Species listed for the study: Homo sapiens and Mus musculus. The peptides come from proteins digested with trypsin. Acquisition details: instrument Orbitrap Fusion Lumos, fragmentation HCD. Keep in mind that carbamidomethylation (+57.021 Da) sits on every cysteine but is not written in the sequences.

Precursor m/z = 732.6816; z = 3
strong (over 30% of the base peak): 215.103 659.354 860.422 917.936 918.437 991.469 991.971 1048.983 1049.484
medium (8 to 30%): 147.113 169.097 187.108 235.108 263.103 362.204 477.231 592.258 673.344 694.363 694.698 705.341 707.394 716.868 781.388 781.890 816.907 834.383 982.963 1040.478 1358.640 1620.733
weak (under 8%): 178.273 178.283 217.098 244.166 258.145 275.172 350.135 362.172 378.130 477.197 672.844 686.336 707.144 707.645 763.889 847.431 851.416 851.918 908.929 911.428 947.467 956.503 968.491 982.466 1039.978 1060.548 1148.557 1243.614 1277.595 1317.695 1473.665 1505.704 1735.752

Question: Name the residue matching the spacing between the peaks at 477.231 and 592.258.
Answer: Difference 115.027, in line with aspartate (D) (residue mass 115.027).

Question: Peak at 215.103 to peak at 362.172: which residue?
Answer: Delta = 147.069; match: phenylalanine (F) (residue mass 147.068).

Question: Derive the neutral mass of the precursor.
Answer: 2195.023 Da, the result of (m/z minus 1.00728) times 3.

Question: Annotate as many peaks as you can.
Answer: 147.113 y1 | 187.108 a2 | 215.103 b2 | 235.108 int(DF-CO) | 258.145 y2-NH3 | 263.103 int(DF) | 275.172 y2 | 350.135 int(FDS) | 362.172 b3 | 362.204 y3 | 378.130 int(DFD) | 477.197 b4 | 477.231 y4 | 592.258 y5 | 659.354 y11++ | 705.341 y6 | 716.868 y12++ | 781.388 y13++ | 781.890 y13++ 13C | 816.907 y14++ | 834.383 y7 | 851.918 y15-NH3++ | 947.467 y8 | 982.466 y17-H2O++ | 982.963 y17-NH3++ | 991.469 y17++ | 991.971 y17++ 13C | 1039.978 y18-H2O++ | 1040.478 y18-NH3++ | 1048.983 y18++ | 1049.484 y18++ 13C | 1060.548 y9 | 1317.695 y11

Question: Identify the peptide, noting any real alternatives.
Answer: VDFDSAEDTRLIELDDSQK [confident, 99%]

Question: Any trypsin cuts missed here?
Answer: Missed cleavage count: 1; located after R10.

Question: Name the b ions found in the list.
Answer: b2, b3 and b4.

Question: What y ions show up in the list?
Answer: y1, y2, y3, y4, y5, y6, y7, y8, y9, y11, y12, y13, y14, y17 and y18.